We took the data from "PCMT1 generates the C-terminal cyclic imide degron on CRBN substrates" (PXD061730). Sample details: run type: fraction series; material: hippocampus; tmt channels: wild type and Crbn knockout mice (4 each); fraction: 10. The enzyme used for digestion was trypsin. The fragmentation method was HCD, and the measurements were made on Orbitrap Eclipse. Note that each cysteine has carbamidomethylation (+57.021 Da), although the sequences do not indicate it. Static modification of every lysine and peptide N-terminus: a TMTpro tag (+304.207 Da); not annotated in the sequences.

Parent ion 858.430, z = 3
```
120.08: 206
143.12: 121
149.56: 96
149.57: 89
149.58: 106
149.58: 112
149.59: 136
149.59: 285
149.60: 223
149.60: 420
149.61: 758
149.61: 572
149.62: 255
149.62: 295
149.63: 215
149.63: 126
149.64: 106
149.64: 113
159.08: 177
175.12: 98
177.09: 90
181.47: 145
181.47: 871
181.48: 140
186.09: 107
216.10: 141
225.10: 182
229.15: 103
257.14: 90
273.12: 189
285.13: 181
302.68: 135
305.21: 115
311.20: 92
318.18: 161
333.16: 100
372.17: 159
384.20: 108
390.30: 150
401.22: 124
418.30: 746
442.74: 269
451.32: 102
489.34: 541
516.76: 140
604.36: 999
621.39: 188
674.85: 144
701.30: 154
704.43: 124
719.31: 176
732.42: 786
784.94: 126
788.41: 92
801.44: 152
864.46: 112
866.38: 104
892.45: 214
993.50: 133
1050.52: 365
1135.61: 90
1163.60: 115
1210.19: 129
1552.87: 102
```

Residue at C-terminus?
Glycine, written G.

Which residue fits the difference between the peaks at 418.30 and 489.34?
The interval measures 71.04 and matches alanine (A), residue mass 71.04.

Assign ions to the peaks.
{"177.09": "y2", "719.31": "y8", "866.38": "y9", "418.30": "b1", "489.34": "b2", "604.36": "b3", "732.42": "b4", "892.45": "b5", "993.50": "b6", "1050.52": "b7", "1163.60": "b8", "159.08": "y2-H2O", "216.10": "y3-H2O", "273.12": "y4-H2O", "701.30": "y8-H2O", "390.30": "a1", "704.43": "a4", "864.46": "a5", "1135.61": "a8", "318.18": "GFL internal", "333.16": "QGF internal", "372.17": "FHS internal", "384.20": "VFH internal", "120.08": "F immonium", "305.21": "cleaved tag"}

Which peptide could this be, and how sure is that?
- LADQCTGLQGFLVFHSFGGGTG (0.99)

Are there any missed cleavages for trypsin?
Count: 0.

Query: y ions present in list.
y2, y8 and y9.

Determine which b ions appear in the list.
b1, b2, b3, b4, b5, b6, b7 and b8.

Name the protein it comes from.
Tubulin alpha-1A chain (TUBA1A, Q71U36, Homo sapiens), residues 125 to 146 (shared; other genes: 4).